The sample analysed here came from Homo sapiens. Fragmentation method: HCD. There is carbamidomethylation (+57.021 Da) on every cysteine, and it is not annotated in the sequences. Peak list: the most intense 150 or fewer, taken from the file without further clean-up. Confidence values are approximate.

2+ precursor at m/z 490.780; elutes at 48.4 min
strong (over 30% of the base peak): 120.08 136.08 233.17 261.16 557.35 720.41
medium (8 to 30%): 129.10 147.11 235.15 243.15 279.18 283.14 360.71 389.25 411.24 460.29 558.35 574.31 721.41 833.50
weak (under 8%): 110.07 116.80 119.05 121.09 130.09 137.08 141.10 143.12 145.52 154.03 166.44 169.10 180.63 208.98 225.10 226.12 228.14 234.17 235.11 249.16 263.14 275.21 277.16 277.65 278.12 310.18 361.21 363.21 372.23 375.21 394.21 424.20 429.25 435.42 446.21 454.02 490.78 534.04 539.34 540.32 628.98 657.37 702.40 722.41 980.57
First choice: FLYPANKK (0.90)
Mods: none; Chemical formula: C48H73N11O11; Explained intensity: 87%; Protein's organism: Homo sapiens
Interpreted peaks: 557.35 [y5], 720.41 [y6], 233.17 [a2], 136.08 [Imm-Y], 120.08 [Imm-F], 261.16 [b2], 411.24 [PANK internal], 721.41 [y6 iso1], 558.35 [y5 iso1], 460.29 [y4], 243.15 [NK internal], 389.25 [y3], 283.14 [PAN internal], 360.71 [y6^2+], 129.10 [y1-18], 279.18 [y5^2+], 833.50 [y7], 574.31 [b5-18], 147.11 [y1], 169.10 [PA internal], 234.17 [a2 iso1], 275.21 [y2], 446.21 [YPAN internal], 980.57 [prec], 141.10 [PA-28 internal], 121.09 [Imm-F iso1], 361.21 [y6^2+ iso1], 722.41 [y6 iso2], 540.32 [y5-17], 249.16 [LY-28 internal], 137.08 [Imm-Y iso1], 372.23 [y3-17], 277.16 [LY internal], 130.09 [y1-17]